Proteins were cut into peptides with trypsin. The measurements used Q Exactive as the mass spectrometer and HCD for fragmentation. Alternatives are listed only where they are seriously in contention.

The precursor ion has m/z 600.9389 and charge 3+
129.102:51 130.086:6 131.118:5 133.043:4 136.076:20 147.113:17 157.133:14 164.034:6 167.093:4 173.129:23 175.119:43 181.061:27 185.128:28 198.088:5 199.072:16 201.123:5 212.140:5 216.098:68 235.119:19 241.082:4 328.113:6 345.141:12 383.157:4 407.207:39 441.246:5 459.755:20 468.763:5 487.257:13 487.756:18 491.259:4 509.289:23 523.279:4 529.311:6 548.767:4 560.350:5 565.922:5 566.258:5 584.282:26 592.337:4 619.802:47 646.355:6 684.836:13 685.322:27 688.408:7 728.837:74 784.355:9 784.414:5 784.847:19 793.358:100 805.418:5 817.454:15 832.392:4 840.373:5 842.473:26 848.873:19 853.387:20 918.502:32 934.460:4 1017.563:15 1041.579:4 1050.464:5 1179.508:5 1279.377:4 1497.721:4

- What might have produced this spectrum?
  SQESMAASRPYADTMR
Confidence: 0.99

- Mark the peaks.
  136.076 Imm-Y; 175.119 y1; 198.088 b2-H2O; 199.072 b2-NH3; 216.098 b2; 328.113 b3-NH3; 345.141 b3; 407.207 y3; 548.767 y9++; 584.282 y10++; 619.802 y11++; 685.322 y12++; 728.837 y13++; 784.355 y14-H2O++; 784.847 y14-NH3++; 793.358 y14++; 848.873 y15-NH3++; 853.387 y7
Looks chimeric with: ALVTEQLSGKR [z=2] - 185.128 b2; 560.350 y5; 688.408 y6; 817.454 y7; 918.502 y8; 1017.563 y9